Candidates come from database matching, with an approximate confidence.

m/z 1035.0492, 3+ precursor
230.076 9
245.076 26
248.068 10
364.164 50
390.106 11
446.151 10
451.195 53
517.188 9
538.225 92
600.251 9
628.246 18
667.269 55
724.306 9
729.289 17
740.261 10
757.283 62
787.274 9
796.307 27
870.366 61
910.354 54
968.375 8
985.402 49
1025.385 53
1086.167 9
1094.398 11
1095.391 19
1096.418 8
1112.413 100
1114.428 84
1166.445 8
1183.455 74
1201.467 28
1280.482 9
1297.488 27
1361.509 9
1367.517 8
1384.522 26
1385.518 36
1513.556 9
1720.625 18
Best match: FNNDHEIDESC(cam)NDESNASDNEESSC(cam)GK (very strong)
PTMs: carbamidomethylation on C11 and carbamidomethylation on C25; Elemental formula: C118H175N37O58S2; Precursor mass error: -2.1 ppm; Bond coverage: 19 of 26; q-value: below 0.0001; Precursor neutral mass: 3102.126 Da; Order taken from the database: F1-H5, N12-D13, C25-K27
Peak labels: 364.164 y3; 451.195 y4; 538.225 y5; 667.269 y6; 796.307 y7; 910.354 y8; 1025.385 y9; 1112.413 y10; 1183.455 y11; 1297.488 y12; 1384.522 y13; 1513.556 y14; 628.246 b5; 757.283 b6; 870.366 b7; 985.402 b8; 1114.428 b9; 1201.467 b10; 1361.509 b11; 1094.398 y10-H2O; 1095.391 y10-NH3; 1280.482 y12-NH3; 1367.517 y13-NH3; 740.261 b6-NH3; 968.375 b8-NH3; 1096.418 b9-H2O; 787.274 b13-NH3++; 600.251 a5; 729.289 a6; 230.076 internal ND; 245.076 internal DE; 248.068 internal SC(cam); 390.106 internal C(cam)ND; 446.151 internal NDES; 1385.518 y13 isotope

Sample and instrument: The sample analysed here came from Phaeodactylum tricornutum. Experimental condition: material: cells. The enzyme used for digestion was trypsin. Measurements were performed with Q Exactive Plus as the instrument.